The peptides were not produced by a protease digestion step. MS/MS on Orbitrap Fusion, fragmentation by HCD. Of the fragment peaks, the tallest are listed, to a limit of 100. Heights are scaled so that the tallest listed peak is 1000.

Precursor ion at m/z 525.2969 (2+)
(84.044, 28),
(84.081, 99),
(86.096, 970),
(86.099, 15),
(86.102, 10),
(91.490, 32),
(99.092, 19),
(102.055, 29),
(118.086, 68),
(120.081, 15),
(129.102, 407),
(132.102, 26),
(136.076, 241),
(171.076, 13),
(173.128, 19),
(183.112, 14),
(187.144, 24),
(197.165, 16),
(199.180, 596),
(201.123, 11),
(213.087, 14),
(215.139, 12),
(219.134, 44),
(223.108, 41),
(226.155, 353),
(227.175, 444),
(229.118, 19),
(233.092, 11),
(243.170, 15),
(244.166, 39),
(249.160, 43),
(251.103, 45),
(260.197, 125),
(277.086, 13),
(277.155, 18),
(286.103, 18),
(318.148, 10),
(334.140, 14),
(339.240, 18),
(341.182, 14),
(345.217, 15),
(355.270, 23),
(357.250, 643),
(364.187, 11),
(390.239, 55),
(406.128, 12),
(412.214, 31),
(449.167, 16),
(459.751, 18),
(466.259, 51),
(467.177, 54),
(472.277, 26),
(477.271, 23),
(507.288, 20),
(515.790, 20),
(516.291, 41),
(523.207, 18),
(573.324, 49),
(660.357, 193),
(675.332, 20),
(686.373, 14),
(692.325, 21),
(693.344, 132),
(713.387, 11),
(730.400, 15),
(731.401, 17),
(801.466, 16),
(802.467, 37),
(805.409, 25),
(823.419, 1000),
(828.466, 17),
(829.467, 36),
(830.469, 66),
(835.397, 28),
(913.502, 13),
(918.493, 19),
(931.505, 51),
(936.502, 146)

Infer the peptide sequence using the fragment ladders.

In neutral form, the 2+ precursor at m/z 525.2969 has a mass of 1048.579 Da.

Series: y; read from: C-terminus; start: water plus a proton (19.018):
y1 132.102: +113.084 = L/I
y2 260.197: +128.095 = K
y3 357.250: +97.053 = P
y4 472.277: +115.027 = D
y5 573.324: +101.047 = T
y6 660.357: +87.033 = S
y7 823.419: +163.062 = Y
y8 936.502: +113.083 = L/I
Last y ion to whole peptide (MH+): 113.08 = L/I

With a proton (1.007) as the starting point, the b ladder from the N-terminus reads:
b2 227.175: +226.168 = maybe L/I + L/I
b3 390.239: +163.064 = Y
b4 477.271: +87.032 = S
b6 693.344: +216.073 = a gap that may be D + T, or E + S (this step gives no order)
b8 918.493: +225.149 = a gap that may be K + P (this step gives no order)
Between the last b ion and the whole peptide (MH+ - H2O): 113.08 = L/I

The matched peptide is ILYSTDPKL, calculated mass 1048.580 Da. The steps do not tell L from I, so the letters chosen there are not shown by the ladders.

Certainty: 99%
Peak identities: 84.081: imm(K-NH3); 86.096: imm(L/I); 132.102: y1; 136.076: imm(Y); 199.180: a2; 213.087: internal DP; 223.108: internal YS-CO; 226.155: internal PK; 227.175: b2; 233.092: internal YS-H2O; 243.170: y2-NH3; 249.160: internal LY-CO; 251.103: internal YS; 260.197: y2; 277.155: internal LY; 339.240: y3-H2O; 341.182: internal DPK; 357.250: y3; 364.187: internal LYS; 390.239: b3; 412.214: y7^2; 459.751: b8^2; 467.177: internal YSTD; 472.277: y4; 477.271: b4; 516.291: parent-H2O^2; 573.324: y5; 660.357: y6; 675.332: b6-H2O; 693.344: b6; 805.409: y7-H2O; 823.419: y7; 918.493: b8; 936.502: y8